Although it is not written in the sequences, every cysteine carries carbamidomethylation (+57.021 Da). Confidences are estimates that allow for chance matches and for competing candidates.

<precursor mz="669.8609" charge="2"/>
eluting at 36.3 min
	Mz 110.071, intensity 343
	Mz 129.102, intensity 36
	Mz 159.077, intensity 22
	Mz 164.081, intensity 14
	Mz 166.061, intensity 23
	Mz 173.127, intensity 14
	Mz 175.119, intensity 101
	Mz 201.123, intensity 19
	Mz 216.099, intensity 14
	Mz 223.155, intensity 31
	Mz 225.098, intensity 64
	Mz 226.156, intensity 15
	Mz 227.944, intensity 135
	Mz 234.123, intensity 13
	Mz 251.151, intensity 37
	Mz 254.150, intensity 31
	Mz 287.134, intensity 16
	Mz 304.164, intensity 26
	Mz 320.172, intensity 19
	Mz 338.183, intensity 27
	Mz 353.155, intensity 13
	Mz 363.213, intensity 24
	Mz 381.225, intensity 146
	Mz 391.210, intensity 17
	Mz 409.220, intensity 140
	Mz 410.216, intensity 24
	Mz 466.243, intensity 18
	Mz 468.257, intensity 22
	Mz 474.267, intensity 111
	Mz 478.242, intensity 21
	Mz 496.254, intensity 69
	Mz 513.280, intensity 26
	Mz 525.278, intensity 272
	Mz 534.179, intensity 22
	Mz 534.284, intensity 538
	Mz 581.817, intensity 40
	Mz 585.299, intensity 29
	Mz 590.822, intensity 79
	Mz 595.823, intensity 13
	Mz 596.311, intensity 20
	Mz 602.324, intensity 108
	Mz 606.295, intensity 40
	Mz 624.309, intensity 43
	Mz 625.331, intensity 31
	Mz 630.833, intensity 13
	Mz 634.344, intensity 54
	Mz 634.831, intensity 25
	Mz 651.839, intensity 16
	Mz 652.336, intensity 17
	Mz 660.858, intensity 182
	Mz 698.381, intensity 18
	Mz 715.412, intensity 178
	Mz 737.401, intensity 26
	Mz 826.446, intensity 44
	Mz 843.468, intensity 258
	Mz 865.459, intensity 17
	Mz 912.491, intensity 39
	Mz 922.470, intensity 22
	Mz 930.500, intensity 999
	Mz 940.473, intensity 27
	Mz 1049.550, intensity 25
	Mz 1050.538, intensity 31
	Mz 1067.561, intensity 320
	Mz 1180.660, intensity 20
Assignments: 175.119 (y1 +R), 304.164 (y2 +E), 474.267 (y4 +GL), 602.324 (y5 +Q), 715.412 (y6 +L), 843.468 (y7 +Q), 930.500 (y8 +S), 1067.561 (y9 +H), 534.284 (y9(2+)), 1180.660 (y10 +I), 590.822 (y10(2+)), 634.344 (y11(2+) +S), 159.077 (b2 +AS), 409.220 (b4 +IH), 496.254 (b5 +S), 624.309 (b6 +Q), 737.401 (b7 +L), 865.459 (b8 +Q), 922.470 (b9 +G), 287.134 (y2-17), 585.299 (y5-17), 698.381 (y6-17), 826.446 (y7-17), 912.491 (y8-18), 1049.550 (y9-18), 1050.538 (y9-17), 525.278 (y9-18(2+)), 581.817 (y10-18(2+)), 625.331 (y11-18(2+)), 254.150 (b3-18), 391.210 (b4-18), 478.242 (b5-18), 606.295 (b6-18), 381.225 (a4), 468.257 (a5), 660.858 (prec-18(2+)), 173.127 (internal-SI-28), 201.123 (internal-SI), 216.099 (internal-SQ), 223.155 (internal-IH-28), 225.098 (internal-HS), 251.151 (internal-IH), 320.172 (internal-SIH-18), 338.183 (internal-SIH), 353.155 (internal-HSQ), 466.243 (internal-IHSQ), 110.071 (H immonium)
Assignment: ASIHSQLQGLER (very high, 99%)
Chemical formula: C56H95N19O19
Share of listed intensity explained: 91%
Backbone bonds with an ion: 11 of 11
Protein's organism: Mus musculus
Specificity: one end was not made by the enzyme

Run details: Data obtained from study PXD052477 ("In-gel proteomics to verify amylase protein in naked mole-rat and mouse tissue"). Species listed for the study: Mus musculus and Heterocephalus glaber. Sample details: extract: in-gel tryptic digest. The protein sample was treated with trypsin for digestion. MS2 spectra: HCD, acquired on Orbitrap Exploris 480.